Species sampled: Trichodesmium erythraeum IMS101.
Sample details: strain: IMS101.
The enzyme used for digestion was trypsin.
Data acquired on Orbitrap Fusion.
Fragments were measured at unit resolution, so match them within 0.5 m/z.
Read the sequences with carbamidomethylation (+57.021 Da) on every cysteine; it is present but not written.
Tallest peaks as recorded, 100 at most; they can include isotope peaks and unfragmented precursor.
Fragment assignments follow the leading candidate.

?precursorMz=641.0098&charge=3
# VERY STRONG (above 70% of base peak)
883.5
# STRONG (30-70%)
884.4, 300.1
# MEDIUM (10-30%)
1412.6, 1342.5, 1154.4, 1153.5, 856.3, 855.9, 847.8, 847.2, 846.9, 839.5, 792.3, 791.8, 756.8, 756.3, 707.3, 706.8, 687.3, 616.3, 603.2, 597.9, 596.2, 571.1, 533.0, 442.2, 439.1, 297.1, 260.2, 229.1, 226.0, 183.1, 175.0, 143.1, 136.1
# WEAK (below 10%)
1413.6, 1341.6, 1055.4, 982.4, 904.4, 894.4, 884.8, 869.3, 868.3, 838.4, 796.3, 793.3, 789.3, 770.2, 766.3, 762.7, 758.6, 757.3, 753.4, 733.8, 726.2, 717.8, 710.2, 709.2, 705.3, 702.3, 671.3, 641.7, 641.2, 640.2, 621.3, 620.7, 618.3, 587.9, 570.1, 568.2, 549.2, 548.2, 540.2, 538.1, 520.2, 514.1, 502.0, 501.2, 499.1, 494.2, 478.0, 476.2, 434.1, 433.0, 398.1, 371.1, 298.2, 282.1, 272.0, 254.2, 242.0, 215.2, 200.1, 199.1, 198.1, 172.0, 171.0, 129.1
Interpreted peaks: y_14^2 (791.8), y_15^2 (856.3), y_12^2 (707.3), y_13^2 (756.3), y_2 (260.2), y_9 (1153.5), y_12 (1412.6), y_15^3 (571.1), a_2 (183.1), immonium Y (136.1), y_12 isotope (1413.6), y_5 (618.3), y_16^2 (904.4), y_11^2 (671.3), y_1-H2O (129.1), y_11 (1341.6), y_10^2 (620.7), b_11^2 (587.9)
Candidate: IPQAVATSSYREPFNLK
Probability: 0.99
Modified residues: none; Elemental formula: C87H137N23O26; Explained intensity: 18%; Cleavages seen: 11 of 16; From protein: HAD-superfamily hydrolase, subfamily IA, variant 3 (Tery_0680, Q118F7); Taxon: Trichodesmium erythraeum; Measured neutral mass: 1920.008 Da